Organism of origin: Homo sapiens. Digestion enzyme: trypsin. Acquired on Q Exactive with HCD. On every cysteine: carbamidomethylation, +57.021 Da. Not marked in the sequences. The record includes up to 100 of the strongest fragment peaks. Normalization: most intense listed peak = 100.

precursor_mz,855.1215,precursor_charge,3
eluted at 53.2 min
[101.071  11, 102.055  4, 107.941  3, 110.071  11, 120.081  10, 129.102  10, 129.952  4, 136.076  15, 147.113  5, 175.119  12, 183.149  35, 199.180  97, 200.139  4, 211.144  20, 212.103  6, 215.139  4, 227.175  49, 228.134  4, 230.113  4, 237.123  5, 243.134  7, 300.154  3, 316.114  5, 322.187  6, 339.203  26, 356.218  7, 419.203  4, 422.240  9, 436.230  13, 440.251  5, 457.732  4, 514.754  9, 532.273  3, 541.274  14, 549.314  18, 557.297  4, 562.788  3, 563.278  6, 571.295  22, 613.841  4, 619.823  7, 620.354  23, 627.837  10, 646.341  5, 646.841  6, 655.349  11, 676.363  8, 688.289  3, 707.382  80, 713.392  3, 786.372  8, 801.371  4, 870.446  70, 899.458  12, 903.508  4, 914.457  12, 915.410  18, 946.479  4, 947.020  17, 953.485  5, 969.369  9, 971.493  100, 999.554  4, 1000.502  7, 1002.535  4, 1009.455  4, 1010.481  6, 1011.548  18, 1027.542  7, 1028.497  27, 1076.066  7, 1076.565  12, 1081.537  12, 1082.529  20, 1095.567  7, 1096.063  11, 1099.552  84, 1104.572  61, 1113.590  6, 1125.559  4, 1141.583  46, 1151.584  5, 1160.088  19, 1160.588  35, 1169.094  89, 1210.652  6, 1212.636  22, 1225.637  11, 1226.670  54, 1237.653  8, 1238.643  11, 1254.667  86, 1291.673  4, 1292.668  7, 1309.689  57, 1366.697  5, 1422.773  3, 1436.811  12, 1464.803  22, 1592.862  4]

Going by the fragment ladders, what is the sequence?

Precursor (3+) at m/z 855.1215: neutral mass 2562.343 Da.

y series, read from the C-terminus, starting from water plus a proton (19.018):
y1 175.119: +156.101 = R
y2 322.187: +147.068 = F
y3 436.230: +114.043 = N
y4 549.314: +113.084 = L/I
y5 620.354: +71.040 = A
y6 707.382: +87.028 = S
y7 870.446: +163.064 = Y
y8 971.493: +101.047 = T
y9 1099.552: +128.059 = Q
y10 1212.636: +113.084 = L/I
y11 1309.689: +97.053 = P
y12 1422.773: +113.084 = L/I
Mass difference, last y ion to MH+: 1140.58 = an unresolved gap

b ions, from the N-terminus, starting at a proton (1.007):
b2 227.175: +226.168 = possibly L/I + L/I
b3 356.218: +129.043 = E
b 914.457: +558.239 = an unresolved gap
b 1027.542: +113.085 = L/I
b 1141.583: +114.041 = N
b 1254.667: +113.084 = L/I
b 1464.803: +210.136 = a gap that may be L/I + P (this step gives no order)
b 1592.862: +128.059 = Q

The steps fix [226.168 Da]E[558.239 Da]LNLPLQTYSALNFR, where a mass stands for residues that they leave open. L is written for L/I.

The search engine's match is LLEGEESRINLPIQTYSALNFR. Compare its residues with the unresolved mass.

LL accounts for the 226.168 gap (calc. 226.168).
GEESR accounts for the 558.239 gap (calc. 558.240).
Whole peptide: calculated 2562.344 Da, measured 2562.343.

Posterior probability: 99%
Identified fragments: 101.071 is imm Q, 102.055 is imm E, 120.081 is imm F, 136.076 is imm Y, 175.119 is y1, 183.149 is int(LP-28), 199.180 is a2, 200.139 is int(IN-28), 211.144 is int(LP), 212.103 is int(QT-18), 215.139 is int(LE-28), 227.175 is b2, 228.134 is int(IN), 230.113 is int(QT), 243.134 is int(LE), 300.154 is int(LEG), 316.114 is int(EGE), 322.187 is y2, 339.203 is int(PIQ), 356.218 is b3, 419.203 is y3-17, 436.230 is y3, 440.251 is int(PIQT), 457.732 is b8^2, 541.274 is y9-18^2, 549.314 is y4, 562.788 is b10-17^2, 571.295 is b10^2, 620.354 is y5, 627.837 is b11^2, 646.341 is y11-18^2, 646.841 is y11-17^2, 655.349 is y11^2, 676.363 is b12^2, 707.382 is y6, 870.446 is y7, 903.508 is y15^2, 914.457 is b8, 947.020 is y16^2, 953.485 is y8-18, 971.493 is y8, 1002.535 is y17-18^2, 1011.548 is y17^2, 1027.542 is b9, 1076.066 is y18^2, 1076.565 is y18^2 iso1, 1081.537 is y9-18, 1082.529 is y9-17, 1095.567 is y19-18^2, 1096.063 is y19-17^2, 1099.552 is y9, 1104.572 is y19^2, 1113.590 is a10, 1141.583 is b10, 1160.088 is y20-18^2, 1160.588 is y20-17^2, 1169.094 is y20^2, 1212.636 is y10, 1225.637 is y21^2, 1226.670 is a11, 1254.667 is b11, 1291.673 is y11-18, 1292.668 is y11-17, 1309.689 is y11, 1422.773 is y12, 1436.811 is a13, 1464.803 is b13, 1592.862 is b14